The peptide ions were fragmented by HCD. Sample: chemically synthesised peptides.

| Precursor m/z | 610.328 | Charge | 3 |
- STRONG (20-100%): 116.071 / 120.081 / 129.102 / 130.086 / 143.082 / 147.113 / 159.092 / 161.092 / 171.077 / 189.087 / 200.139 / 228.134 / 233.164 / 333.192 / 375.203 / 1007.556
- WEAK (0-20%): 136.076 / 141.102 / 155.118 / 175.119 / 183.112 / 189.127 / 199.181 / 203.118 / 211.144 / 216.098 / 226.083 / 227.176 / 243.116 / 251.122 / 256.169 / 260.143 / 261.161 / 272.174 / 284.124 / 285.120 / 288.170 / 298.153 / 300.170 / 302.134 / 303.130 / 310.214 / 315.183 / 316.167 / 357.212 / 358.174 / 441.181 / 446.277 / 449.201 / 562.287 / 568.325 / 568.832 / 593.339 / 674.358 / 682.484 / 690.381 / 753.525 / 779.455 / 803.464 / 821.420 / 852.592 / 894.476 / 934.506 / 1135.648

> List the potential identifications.
1. STNLFMKLDSVFIWK	0.99

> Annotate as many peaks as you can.
imm. F (120.081), y1-18 (129.102), y1-17 (130.086), y1 (147.113), imm. W (159.092), a2 (161.092), b2-18 (171.077), b2 (189.087), internal NL-28 (200.139), internal TN (216.098), internal NL (228.134), internal LF-28 (233.164), internal MK (260.143), internal LF (261.161), internal IW-28 (272.174), internal DSV-18 (284.124), b3-18 (285.120), internal IW (300.170), internal DSV (302.134), b3 (303.130), y2-18 (315.183), y2-17 (316.167), y2 (333.192), internal KLD (357.212), internal NLF (375.203), y3 (446.277), internal DSVF (449.201), y9(2+) (568.325), y4 (593.339), y7 (894.476), y8 (1007.556), y9 (1135.648)

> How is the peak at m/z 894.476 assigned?
m/z 894.476 is due to y7, that is, the last 7 residues (DSVFIWK), charge 1+.

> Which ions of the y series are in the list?
y1, y2, y3, y4, y7, y8 and y9.

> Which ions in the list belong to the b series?
b2 and b3.